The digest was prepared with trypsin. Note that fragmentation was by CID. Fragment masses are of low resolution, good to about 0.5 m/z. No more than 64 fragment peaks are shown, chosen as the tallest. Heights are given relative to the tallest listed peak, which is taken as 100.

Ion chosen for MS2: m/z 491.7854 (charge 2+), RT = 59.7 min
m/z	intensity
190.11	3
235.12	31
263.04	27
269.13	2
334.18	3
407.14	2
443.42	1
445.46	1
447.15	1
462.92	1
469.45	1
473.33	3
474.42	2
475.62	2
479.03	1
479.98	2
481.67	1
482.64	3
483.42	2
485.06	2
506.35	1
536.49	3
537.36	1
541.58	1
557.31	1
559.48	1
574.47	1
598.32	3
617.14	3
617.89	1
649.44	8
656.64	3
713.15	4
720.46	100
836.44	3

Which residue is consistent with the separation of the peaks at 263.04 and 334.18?
A difference of 71.14 is observed; it matches alanine (A), residue mass 71.04.

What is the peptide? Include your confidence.
YVALEFLK
Match confidence: 99%

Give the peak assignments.
a2 = 235.12, b2 = 263.04, b3 = 334.18, y3 = 407.14, y4 = 536.49, y4 13C = 537.36, y5 = 649.44, y6 = 720.46, b7 = 836.44

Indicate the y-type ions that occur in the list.
y3, y4, y5 and y6.

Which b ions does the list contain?
b2, b3 and b7.

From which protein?
fumarate hydratase (CGI_10019072, K1QCF5), residues 112 to 119; number of other genes with the same peptide: 1.